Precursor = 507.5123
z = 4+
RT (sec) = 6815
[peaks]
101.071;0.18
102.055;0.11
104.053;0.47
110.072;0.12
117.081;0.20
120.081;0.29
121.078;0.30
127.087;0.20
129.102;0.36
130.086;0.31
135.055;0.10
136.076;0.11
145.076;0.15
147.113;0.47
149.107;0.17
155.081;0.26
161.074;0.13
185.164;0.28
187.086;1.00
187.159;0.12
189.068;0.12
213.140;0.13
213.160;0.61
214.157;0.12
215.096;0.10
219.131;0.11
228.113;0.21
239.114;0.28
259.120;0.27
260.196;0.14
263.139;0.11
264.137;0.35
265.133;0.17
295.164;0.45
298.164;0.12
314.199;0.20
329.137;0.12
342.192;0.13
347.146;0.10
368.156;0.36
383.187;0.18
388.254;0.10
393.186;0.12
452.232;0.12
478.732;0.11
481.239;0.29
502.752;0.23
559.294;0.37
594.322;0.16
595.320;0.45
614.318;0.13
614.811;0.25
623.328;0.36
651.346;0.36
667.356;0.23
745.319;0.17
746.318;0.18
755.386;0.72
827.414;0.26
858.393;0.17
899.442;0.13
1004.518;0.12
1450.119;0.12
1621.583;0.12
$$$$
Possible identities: {"THEILGMQITDRDEGALK": "firm"}
Formula: C85H143N25O30S
Calculated mass: 2026.0153 Da
Precursor error: +2.3 ppm
Explained intensity: 34%
Protein: Uncharacterized protein (LOC112277494, A9TVZ4)
Location: 149-166
Protein's organism: Physcomitrium patens
Ion assignments: Imm-Q at 101.071, Imm-E at 102.055, Imm-M at 104.053, Imm-H at 110.072, y1-H2O at 129.102, y1-NH3 at 130.086, y1 at 147.113, b2 at 239.114, y2 at 260.196, b3 at 368.156, y4 at 388.254, y8²⁺ at 452.232, b4 at 481.239, y9²⁺ at 502.752, y10²⁺ at 559.294, b5 at 594.322, y6-H2O at 614.318, y11-NH3²⁺ at 614.811, y11²⁺ at 623.328, b6 at 651.346

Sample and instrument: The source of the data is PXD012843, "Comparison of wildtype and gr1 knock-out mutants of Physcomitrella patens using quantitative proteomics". Origin (species): Physcomitrium patens. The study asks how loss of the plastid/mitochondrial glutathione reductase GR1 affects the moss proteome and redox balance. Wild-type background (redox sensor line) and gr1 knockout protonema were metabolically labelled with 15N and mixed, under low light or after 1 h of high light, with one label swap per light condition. Experimental condition: material: protonema; treatment: high light; time: 1 h; mixed genotypes: wild type background (plastid roGFP2 sensor line) and gr1 knockout. Digestion enzyme: trypsin. Acquisition: HCD on Q Exactive.